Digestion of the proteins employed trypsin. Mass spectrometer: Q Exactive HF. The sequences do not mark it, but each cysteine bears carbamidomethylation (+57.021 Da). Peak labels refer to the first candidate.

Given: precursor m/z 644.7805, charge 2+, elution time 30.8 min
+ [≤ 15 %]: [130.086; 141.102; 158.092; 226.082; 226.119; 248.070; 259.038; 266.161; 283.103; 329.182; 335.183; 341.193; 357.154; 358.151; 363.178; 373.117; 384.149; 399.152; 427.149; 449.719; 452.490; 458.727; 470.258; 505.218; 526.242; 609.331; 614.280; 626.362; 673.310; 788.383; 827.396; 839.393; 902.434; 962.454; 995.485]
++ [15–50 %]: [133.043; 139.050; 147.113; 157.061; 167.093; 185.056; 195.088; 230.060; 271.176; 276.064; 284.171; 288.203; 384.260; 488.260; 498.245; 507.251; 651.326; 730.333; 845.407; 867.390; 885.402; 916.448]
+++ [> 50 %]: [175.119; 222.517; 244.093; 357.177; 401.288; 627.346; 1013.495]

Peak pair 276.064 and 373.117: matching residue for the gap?
The step is 97.053; proline (P) has residue mass 97.053 and matches it.

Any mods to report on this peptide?
No modification to report.

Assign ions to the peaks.
1013.495 y_9, 507.251 y_9++, 845.407 y_7, 651.326 y_5, 276.064 b_2, 916.448 y_8, 488.260 y_4, 133.043 a_1, 284.171 y_2, 147.113 y_1, 363.178 internal PAGH, 248.070 a_2, 788.383 y_6, 526.242 internal PAGHY, 266.161 y_2-H2O, 341.193 y_3, 673.310 internal PAGHYF, 505.218 internal GHYF, 226.119 internal PAG, 458.727 y_8++, 373.117 b_3, 358.151 internal GHY, 130.086 y_1-NH3

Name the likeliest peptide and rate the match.
CDPAGHYFGHK - 0.99

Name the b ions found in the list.
b2 and b3.

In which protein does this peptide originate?
Proteasome subunit alpha type (KK1_022574, A0A151TPD2), residues 154 to 164; the same sequence is also encoded elsewhere (other genes: 1).

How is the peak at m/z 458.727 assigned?
Peak m/z 458.727 -> y_8++: the last 8 residues (AGHYFGHK), charge 2+.